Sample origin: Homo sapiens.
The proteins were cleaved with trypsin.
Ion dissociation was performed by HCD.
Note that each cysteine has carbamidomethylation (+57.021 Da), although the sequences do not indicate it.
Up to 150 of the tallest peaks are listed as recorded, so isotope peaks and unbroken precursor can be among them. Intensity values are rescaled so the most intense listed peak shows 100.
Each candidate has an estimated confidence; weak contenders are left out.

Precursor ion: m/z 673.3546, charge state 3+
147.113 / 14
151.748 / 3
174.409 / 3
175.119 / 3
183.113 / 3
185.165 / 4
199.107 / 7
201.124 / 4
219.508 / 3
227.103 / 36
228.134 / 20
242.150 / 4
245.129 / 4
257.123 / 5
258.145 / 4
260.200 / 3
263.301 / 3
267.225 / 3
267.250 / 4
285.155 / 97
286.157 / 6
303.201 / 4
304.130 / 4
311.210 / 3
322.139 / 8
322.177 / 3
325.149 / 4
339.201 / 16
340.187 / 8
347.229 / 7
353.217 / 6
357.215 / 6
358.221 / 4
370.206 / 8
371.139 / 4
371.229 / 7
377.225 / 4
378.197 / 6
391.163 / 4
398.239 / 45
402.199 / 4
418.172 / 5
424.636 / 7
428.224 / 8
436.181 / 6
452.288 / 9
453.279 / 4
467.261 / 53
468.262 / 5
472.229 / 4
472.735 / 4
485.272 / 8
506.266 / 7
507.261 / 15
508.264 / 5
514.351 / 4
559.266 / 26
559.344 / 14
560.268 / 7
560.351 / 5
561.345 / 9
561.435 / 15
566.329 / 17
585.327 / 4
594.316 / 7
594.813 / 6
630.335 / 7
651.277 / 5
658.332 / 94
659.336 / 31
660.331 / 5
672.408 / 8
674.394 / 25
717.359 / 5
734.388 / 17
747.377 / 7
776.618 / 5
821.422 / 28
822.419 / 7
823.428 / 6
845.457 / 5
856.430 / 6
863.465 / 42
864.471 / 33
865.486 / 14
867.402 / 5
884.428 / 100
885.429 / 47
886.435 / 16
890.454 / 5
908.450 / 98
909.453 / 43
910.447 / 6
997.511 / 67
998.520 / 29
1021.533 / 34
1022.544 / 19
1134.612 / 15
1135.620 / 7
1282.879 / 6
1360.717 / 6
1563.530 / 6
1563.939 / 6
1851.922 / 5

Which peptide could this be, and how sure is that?
(+43.01)-RIDMVPELLSSNLCSLK
ID confidence: very high

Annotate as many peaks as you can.
147.11 y(1); 183.11 int. LS-H2O; 199.11 int. PE-CO; 201.12 int. LS; 227.10 int. PE; 228.13 int. NL; 245.13 y(4)-H2O++; 260.20 y(2); 322.18 int. PEL-H2O; 340.19 int. PEL; 347.23 y(3); 378.20 b(6)++; 402.20 int. LSSN; 428.22 b(3); 507.26 y(4); 508.26 y(4) iso1; 559.27 b(4); 560.27 b(4) iso1; 630.34 a(5); 658.33 b(5); 659.34 b(5) iso1; 717.36 y(6)-NH3; 734.39 y(6); 821.42 y(7); 822.42 y(7) iso1; 823.43 y(7) iso2; 856.43 a(7); 867.40 b(7)-NH3; 884.43 b(7); 885.43 b(7) iso1; 886.44 b(7) iso2; 908.45 y(8); 909.45 y(8) iso1; 997.51 b(8); 998.52 b(8) iso1; 1021.53 y(9); 1022.54 y(9) iso1; 1134.61 y(10); 1135.62 y(10) iso1; 1360.72 y(12)